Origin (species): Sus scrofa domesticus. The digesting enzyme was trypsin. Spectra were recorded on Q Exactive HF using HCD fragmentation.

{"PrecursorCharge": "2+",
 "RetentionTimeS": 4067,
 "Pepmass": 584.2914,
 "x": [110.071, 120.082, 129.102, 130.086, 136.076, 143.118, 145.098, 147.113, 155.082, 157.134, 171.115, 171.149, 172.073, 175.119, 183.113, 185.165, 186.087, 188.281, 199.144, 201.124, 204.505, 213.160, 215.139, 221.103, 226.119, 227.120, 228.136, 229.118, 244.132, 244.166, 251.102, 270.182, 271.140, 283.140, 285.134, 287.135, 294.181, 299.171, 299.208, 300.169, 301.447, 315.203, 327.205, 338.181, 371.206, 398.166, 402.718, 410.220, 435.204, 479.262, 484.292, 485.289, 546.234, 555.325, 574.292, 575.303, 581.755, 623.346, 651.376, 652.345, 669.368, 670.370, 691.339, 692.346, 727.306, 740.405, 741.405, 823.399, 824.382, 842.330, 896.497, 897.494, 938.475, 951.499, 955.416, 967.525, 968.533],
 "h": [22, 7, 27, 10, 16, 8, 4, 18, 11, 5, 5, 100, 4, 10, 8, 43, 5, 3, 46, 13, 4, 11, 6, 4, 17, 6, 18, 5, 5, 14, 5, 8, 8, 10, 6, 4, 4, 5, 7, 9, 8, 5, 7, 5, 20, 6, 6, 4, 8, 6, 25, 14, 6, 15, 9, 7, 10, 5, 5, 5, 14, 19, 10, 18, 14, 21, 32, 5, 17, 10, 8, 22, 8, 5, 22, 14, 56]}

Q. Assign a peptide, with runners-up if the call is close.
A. VILDYEC(cam)QK, 99%

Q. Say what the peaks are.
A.
129.102 → y1-H2O
130.086 → y1-NH3
136.076 → Y immonium
147.113 → y1
185.165 → a2
213.160 → b2
435.204 → y3
546.234 → y4-H2O
727.306 → y5
842.330 → y6
955.416 → y7

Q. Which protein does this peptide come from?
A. Purine nucleoside phosphorylase (PNP, A0A8D2CDT2), residues 260 to 268.

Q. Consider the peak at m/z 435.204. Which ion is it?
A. Ion: y3. m/z: 435.204. Corresponds to the last 3 residues (CQK), charge 1+.